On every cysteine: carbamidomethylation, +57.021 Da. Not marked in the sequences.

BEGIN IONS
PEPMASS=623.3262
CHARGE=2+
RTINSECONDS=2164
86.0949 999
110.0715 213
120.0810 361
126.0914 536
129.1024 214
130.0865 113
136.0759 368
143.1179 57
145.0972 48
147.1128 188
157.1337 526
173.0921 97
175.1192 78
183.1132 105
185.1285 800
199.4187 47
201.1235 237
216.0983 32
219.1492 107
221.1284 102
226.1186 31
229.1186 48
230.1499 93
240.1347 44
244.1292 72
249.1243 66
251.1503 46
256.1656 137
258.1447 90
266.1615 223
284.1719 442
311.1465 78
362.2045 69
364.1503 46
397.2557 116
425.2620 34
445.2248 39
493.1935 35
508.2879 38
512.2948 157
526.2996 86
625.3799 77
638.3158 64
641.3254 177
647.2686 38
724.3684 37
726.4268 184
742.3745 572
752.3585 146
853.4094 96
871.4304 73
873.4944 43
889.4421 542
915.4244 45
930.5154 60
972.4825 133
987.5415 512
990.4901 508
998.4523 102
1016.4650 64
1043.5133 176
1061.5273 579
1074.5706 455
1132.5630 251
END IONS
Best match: IAATFTDEIHK
Assignment confidence: 99%
Modifications: none
Elemental formula: C56H88N14O18
Intensity explained: 67%
Bond coverage: 10 of 10
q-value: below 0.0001
Order taken from the database: none
Fragment ions:
y1: 147.1128
y2: 284.1719
y3: 397.2557
y4: 526.2996
y5: 641.3254
y6: 742.3745
y7: 889.4421
y7^2+: 445.2248
y8: 990.4901
y9: 1061.5273
y10: 1132.5630
b2: 185.1285
b3: 256.1656
y1-H2O: 129.1024
y1-NH3: 130.0865
y2-H2O: 266.1615
y4-H2O: 508.2879
y6-H2O: 724.3684
y7-H2O: 871.4304
y8-H2O: 972.4825
y9-H2O: 1043.5133
a2: 157.1337
int(AT-CO): 145.0972
int(AT): 173.0921
int(TF-CO): 221.1284
int(AAT-H2O): 226.1186
int(AAT): 244.1292
int(TF): 249.1243
int(IH): 251.1503
int(FTD): 364.1503
int(FTDE): 493.1935
immonium L/I: 86.0949
immonium H: 110.0715
immonium F: 120.0810

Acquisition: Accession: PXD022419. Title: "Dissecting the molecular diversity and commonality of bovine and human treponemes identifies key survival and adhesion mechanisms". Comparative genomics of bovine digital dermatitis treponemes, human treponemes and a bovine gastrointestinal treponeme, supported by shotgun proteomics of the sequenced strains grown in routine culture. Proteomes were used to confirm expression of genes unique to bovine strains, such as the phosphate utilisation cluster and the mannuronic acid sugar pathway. The sample: organism: Treponema phagedenis; material: cell pellet. The enzyme used for digestion was trypsin. The instrument used was Q Exactive.